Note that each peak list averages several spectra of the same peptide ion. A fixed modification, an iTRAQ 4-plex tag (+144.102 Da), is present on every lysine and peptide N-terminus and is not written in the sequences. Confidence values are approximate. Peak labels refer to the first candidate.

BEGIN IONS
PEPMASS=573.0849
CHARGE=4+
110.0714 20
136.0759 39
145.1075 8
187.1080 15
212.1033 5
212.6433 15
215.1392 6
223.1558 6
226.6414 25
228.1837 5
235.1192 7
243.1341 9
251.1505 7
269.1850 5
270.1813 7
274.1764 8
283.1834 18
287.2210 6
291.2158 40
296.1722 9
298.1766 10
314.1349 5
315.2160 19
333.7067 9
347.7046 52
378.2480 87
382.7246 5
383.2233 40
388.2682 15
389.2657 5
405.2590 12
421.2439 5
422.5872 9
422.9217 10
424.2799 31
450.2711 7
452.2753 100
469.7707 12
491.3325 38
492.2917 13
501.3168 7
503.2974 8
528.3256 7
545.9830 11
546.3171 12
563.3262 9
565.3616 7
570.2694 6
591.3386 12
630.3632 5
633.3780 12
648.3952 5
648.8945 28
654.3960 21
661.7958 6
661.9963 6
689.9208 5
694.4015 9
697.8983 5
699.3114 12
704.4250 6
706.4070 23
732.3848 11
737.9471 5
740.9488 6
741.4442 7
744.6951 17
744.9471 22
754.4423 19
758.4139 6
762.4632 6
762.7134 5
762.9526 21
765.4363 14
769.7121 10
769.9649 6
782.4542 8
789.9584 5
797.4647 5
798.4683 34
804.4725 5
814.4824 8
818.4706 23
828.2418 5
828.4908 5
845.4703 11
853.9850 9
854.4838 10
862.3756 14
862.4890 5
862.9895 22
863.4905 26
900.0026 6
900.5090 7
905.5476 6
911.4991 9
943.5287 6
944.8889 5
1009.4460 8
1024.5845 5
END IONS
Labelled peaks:
| m/z | ion |
|---|---|
| 291.2158 | y1 +K |
| 378.2480 | y2 +S |
| 491.3325 | y3 +I |
| 654.3960 | y4 +Y |
| 782.4542 | y5 +Q |
| 911.4991 | y6 +E |
| 1024.5845 | y7 +I |
| 648.8945 | y8 2+ +K |
| 706.4070 | y9 2+ +D |
| 762.9526 | y10 2+ +I |
| 798.4683 | y11 2+ +A |
| 862.9895 | y12 2+ +E |
| 315.2160 | b2 +GI |
| 452.2753 | b3 +H |
| 226.6414 | b3 2+ |
| 565.3616 | b4 +I |
| 283.1834 | b4 2+ |
| 694.4015 | b5 +E |
| 347.7046 | b5 2+ |
| 765.4363 | b6 +A |
| 383.2233 | b6 2+ |
| 633.3780 | b9 2+ +IDK |
| 422.5872 | b9 3+ |
| 689.9208 | b10 2+ +I |
| 754.4423 | b11 2+ +E |
| 503.2974 | b11 3+ |
| 818.4706 | b12 2+ +Q |
| 545.9830 | b12 3+ |
| 900.0026 | b13 2+ +Y |
| 382.7246 | y5-H2O 2+ |
| 697.8983 | y9-NH3 2+ |
| 789.9584 | y11-NH3 2+ |
| 853.9850 | y12-H2O 2+ |
| 854.4838 | y12-NH3 2+ |
| 274.1764 | b4-H2O 2+ |
| 287.2210 | a2 |
| 424.2799 | a3 |
| 215.1392 | internal IE-CO |
| 223.1558 | internal IH-CO |
| 243.1341 | internal IE |
| 251.1505 | internal IH |
| 501.3168 | internal IDK |
| 630.3632 | internal DKIE |
| 110.0714 | immonium H |
| 136.0759 | immonium Y |
| 145.1075 | tag ion |
| 422.9217 | b9 3+ iso1 |
| 546.3171 | b12 3+ iso1 |
| 863.4905 | y12 2+ iso1 |
| 900.5090 | b13 2+ iso1 |
Interpretation: GIHIEAIDKIEQYISK - 0.99
PTMs: only the fixed ones
Formula: C96[13C]9H173N24[15N]3O29
Theoretical neutral mass: 2288.3106 Da
Share of listed intensity explained: 70%

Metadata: Species: Plasmodium falciparum. Fragmentation was done with HCD.